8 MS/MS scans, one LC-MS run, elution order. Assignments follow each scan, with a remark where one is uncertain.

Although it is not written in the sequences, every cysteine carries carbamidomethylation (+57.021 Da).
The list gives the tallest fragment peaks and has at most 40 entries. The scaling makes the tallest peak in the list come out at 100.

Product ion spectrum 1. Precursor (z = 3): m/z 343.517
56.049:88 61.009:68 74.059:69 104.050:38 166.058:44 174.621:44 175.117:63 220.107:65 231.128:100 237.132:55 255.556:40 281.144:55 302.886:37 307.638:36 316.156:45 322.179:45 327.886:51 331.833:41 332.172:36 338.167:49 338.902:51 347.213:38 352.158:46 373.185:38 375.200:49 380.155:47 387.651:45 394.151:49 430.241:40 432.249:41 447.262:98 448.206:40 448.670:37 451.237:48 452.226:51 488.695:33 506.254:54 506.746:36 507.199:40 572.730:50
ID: VHDVMTK(+43.01)R
ID confidence: highly likely, 90%
PTMs: carbamylation on K7
Bond coverage: 4 of 7
Protein match: 2-methylcitrate dehydratase (prpD, I3R9U2)
Order not fixed by the main ion series: V1-H2, V4-M5, T6-K7
Peak annotations: 447.26 -> y3, 74.06 -> imm. T, 175.12 -> y1, 237.13 -> b2, 281.14 -> y4-NH3++, 352.16 -> b3, 430.24 -> y3-NH3, 104.05 -> imm. M

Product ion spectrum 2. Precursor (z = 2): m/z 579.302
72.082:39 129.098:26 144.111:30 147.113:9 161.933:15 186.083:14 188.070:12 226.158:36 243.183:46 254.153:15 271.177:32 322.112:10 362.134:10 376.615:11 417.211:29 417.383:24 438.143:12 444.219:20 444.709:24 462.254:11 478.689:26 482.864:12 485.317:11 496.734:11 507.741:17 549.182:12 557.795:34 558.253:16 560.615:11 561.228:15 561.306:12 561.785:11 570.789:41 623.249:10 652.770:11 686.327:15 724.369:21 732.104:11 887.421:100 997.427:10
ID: K(+43.01)VYYNATQK
ID confidence: highly likely, 90%
PTMs: carbamylation on K1
Bond coverage: 4 of 8
Protein match: Respiratory nitrate reductase subunit beta (narH, I3R9M8)
Order not fixed by the main ion series: K1-V2, N5-Q8
Peak annotations: 887.42 -> y7, 243.18 -> a2, 570.79 -> precursor-NH3++, 72.08 -> imm. V, 271.18 -> b2, 144.11 -> a1, 417.21 -> b3-NH3, 724.37 -> y6, 444.22 -> y7++, 254.15 -> b2-NH3, 561.31 -> y5, 147.11 -> y1

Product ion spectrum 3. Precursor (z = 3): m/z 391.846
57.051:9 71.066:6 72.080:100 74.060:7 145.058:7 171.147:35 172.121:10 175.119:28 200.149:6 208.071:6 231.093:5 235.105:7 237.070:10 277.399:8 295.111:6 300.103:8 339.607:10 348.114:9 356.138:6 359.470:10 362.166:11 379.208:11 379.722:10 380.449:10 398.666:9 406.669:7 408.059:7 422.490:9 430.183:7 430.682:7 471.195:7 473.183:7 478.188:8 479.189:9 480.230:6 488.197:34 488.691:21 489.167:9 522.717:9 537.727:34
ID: VVDAAVSDFGR and a calcium ion in place of two protons (+37.947 Da), position not fixed by the fragments
ID confidence: highly likely, 90%
Protein match: Glucose 1-dehydrogenase (ywfD1, I3R7E8)
Peak annotations: 72.08 -> imm. V, 171.15 -> a2, 537.73 -> y10++, 488.20 -> y9++, 175.12 -> y1, 379.21 -> y3, 479.19 -> y9-H2O++, 430.68 -> y8++

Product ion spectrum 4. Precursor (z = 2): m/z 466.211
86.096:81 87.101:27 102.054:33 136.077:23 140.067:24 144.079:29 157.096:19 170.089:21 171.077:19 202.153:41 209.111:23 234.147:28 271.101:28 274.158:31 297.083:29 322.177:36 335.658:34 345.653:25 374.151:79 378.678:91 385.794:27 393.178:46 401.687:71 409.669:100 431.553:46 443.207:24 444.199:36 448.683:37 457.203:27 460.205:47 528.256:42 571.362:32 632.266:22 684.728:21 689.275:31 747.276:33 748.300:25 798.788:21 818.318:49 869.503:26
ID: LADLGYLE + a calcium ion in place of two protons (+37.947 Da) (site open)
ID confidence: less likely, 25%
Peak annotations: 86.10 -> imm. L/I, 818.32 -> y7, 747.28 -> y6, 457.20 -> precursor-H2O++, 136.08 -> imm. Y, 632.27 -> y5

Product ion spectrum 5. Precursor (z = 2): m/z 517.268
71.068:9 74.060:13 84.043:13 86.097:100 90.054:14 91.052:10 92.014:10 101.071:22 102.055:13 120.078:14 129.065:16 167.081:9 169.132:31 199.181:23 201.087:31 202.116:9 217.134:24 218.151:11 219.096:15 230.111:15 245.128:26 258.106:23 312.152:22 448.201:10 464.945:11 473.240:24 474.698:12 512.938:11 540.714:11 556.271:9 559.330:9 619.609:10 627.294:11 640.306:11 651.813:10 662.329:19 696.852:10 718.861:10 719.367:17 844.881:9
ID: IMIDLTQEA
ID confidence: almost certain, 99%
PTMs: none
Bond coverage: 5 of 8
Protein match: Small ribosomal subunit protein eS1 (rps3AR, I3R3R3)
Order not fixed by the main ion series: I1-M2, I3-D4, T6-Q7
Peak annotations: 86.10 -> imm. L/I, 201.09 -> y2-H2O, 245.13 -> b2, 473.24 -> b4, 217.13 -> a2, 101.07 -> imm. Q, 219.10 -> y2, 90.05 -> y1, 84.04 -> imm. E-H2O, 74.06 -> imm. T, 102.06 -> imm. E, 448.20 -> y4

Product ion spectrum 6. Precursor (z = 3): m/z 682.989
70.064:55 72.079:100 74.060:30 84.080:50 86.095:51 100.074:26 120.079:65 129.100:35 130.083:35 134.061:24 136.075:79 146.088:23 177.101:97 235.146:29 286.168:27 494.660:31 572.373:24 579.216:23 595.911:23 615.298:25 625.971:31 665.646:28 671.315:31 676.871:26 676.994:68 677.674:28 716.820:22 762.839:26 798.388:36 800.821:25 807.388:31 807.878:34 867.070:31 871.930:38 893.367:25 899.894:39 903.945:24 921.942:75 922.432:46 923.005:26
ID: unidentified

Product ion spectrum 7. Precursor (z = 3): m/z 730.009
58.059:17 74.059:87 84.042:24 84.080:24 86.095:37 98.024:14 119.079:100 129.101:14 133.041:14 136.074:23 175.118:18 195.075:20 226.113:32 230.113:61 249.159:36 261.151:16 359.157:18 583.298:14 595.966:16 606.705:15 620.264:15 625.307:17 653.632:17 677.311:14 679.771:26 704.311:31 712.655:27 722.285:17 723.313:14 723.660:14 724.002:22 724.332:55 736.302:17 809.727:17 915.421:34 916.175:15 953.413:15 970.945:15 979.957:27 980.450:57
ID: TQEFVDELDDKLDEIVNK and a potassium ion in place of a proton (+37.956 Da), position not fixed by the fragments
ID confidence: less likely, 30%
Peak annotations: 74.06 -> y1++, 230.11 -> b2, 980.45 -> y16++ isotope, 724.33 -> precursor-NH3+++, 86.10 -> imm. L/I, 915.42 -> y15++, 979.96 -> y16++, 679.77 -> b11++, 84.04 -> imm. E-H2O, 84.08 -> imm. K-NH3, 724.00 -> precursor-H2O+++, 359.16 -> b3, 736.30 -> b12++, 653.63 -> y16+++, 261.15 -> y2, 970.95 -> y16-H2O++, 129.10 -> y1-H2O

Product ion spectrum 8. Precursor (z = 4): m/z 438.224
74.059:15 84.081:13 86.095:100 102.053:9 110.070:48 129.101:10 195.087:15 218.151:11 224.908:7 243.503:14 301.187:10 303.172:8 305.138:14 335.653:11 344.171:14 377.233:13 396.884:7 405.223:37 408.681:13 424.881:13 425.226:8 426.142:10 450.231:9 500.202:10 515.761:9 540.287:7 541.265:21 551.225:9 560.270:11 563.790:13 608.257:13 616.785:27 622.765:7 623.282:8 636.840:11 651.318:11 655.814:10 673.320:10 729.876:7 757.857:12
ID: HGPLLNLFQIEMTAK + a calcium ion in place of two protons (+37.947 Da) (site open)
ID confidence: highly likely, 90%
Protein match: ABC transporter substrate-binding protein (HFX_1687, I3R583)
Peak annotations: 86.10 -> imm. L/I, 110.07 -> imm. H, 405.22 -> b4, 616.79 -> y10++, 195.09 -> b2, 74.06 -> y1++, 84.08 -> imm. K-NH3, 757.86 -> b13-H2O++, 218.15 -> y2, 673.32 -> y11++, 301.19 -> y3-H2O, 129.10 -> y1-H2O, 450.23 -> y4, 729.88 -> y12++

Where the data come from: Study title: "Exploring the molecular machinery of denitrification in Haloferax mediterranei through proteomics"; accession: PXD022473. Source species: Haloferax mediterranei ATCC 33500. Conditions of this sample: strain: R-4 (ATCC 33500); material: membrane fraction (detergent micelles); genotype: wild type; treatment: anaerobic with 50 mM nitrate (denitrifying); time: 6 days anaerobic incubation; medium: 20% salt water with 0.5% yeast extract; extract: Triton X-100 solubilised membrane proteins; method: reversed-phase peptide LC, positive ESI QTOF, Auto MS/MS. Proteolysis was carried out with trypsin. Spectra were acquired by CID fragmentation.